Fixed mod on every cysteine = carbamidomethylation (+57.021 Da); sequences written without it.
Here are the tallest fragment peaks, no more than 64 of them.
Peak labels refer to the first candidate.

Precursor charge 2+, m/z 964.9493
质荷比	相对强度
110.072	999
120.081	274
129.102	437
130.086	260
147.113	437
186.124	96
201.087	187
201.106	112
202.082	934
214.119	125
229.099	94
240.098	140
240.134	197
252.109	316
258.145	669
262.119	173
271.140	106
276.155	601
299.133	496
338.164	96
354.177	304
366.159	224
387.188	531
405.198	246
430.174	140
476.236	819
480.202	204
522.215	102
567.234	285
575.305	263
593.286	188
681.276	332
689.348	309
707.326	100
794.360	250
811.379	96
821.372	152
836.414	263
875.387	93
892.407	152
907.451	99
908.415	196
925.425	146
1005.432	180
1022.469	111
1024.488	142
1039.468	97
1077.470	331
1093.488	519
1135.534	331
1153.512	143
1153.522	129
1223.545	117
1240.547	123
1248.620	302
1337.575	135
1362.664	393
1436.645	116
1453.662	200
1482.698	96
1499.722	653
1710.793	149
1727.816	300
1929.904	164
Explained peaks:
147.11	y1 +K
276.16	y2 +E
405.20	y3 +E
476.24	y4 +A
575.31	y5 +V
689.35	y6 +N
836.41	y7 +F
907.45	y8 +A
1135.53	y10 +NN
1248.62	y11 +L
1362.66	y12 +N
1499.72	y13 +H
1727.82	y15 +PM
202.08	b2 +SN
299.13	b3 +P
430.17	b4 +M
567.23	b5 +H
681.28	b6 +N
794.36	b7 +L
1093.49	b10 +NNA
1240.55	b11 +F
1453.66	b13 +NV
129.10	y1-H2O
130.09	y1-NH3
258.15	y2-H2O
387.19	y3-H2O
1482.70	y13-NH3
1710.79	y15-NH3
1337.58	b12-NH3
1436.65	b13-NH3
271.14	a3
186.12	internal-NV-CO
201.09	internal-AE
201.11	internal-PM-CO
214.12	internal-NV
229.10	internal-PM
252.11	internal-HN
262.12	internal-FN
366.16	internal-PMH
480.20	internal-NPMH
593.29	internal-PMHNL
707.33	internal-PMHNLN
110.07	H immonium
120.08	F immonium
Ranked matches:
* SNPMHNLNNAFNVAEEK | 99%
Modified residues: none; Molecular formula: C81H125N25O28S; Theoretical neutral mass: 1927.8847 Da; Explained intensity: 82%; Neutral mass: 1927.884 Da; Residues the ladder does not order: S1-N2

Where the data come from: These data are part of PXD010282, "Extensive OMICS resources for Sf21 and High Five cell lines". Organisms in this study: Spodoptera frugiperda and Trichoplusia ni. Recorded for this sample: strain: Sf21; material: cells; extract: tryptic peptides, high pH reversed-phase prefractionated; method: MaxQuant Andromeda peak list, HCD FTMS. The digestion used trypsin. Processing: isotope clusters collapsed and converted to charge 1; other peaks left as measured.